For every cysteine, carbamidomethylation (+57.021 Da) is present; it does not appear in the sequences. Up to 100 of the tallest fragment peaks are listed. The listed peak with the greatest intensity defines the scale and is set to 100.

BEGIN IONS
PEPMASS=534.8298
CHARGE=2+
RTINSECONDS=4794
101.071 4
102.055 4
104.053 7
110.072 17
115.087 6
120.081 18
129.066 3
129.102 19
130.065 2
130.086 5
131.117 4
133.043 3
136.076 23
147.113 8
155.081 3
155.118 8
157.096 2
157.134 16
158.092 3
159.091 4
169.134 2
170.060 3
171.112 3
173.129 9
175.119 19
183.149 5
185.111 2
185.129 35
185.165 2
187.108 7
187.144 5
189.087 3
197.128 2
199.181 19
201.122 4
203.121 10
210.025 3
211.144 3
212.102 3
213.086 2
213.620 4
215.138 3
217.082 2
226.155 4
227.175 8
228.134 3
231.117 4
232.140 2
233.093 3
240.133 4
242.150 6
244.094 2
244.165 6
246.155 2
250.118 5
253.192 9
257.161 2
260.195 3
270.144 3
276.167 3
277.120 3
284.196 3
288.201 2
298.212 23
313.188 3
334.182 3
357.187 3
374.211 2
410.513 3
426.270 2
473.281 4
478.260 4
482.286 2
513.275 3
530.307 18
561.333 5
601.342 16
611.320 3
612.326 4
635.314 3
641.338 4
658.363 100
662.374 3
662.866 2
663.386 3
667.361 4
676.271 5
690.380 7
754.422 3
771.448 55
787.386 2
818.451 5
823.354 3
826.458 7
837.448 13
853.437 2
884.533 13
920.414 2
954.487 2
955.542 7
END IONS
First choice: LAILGAGVQAR
ID confidence: 99%
Could also be: none
Molecular formula: C47H85N15O13
Calculated monoisotopic mass: 1067.6451 Da
Mass error: -0.1 ppm
Intensity explained: 53%
Backbone bonds with an ion: 9 of 10
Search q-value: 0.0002
Precursor neutral mass: 1067.645 Da
Order not shown by the fragments: L1-A2
Peaks accounted for: 101.071 [Q immonium], 129.066 [internal GA], 129.102 [internal GV-CO], 157.096 [internal GV], 157.134 [a2], 158.092 [y1-NH3], 171.112 [internal LG], 175.119 [y1], 185.129 [b2], 199.181 [internal IL-CO], 227.175 [internal IL], 228.134 [internal VQ], 242.150 [internal LGA], 246.155 [y2], 284.196 [internal ILG], 298.212 [b3], 357.187 [y3-NH3], 374.211 [y3], 473.281 [y4], 513.275 [y5-NH3], 530.307 [y5], 601.342 [y6], 641.338 [y7-NH3], 658.363 [y7], 754.422 [y8-NH3], 771.448 [y8], 884.533 [y9]

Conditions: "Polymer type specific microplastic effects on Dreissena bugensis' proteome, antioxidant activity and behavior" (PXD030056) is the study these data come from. Sampled organism(s): Dreissena rostriformis bugensis. Recorded for this sample: material: digestive gland. Proteins were cut into peptides with trypsin. These spectra were measured on Q Exactive HF-X.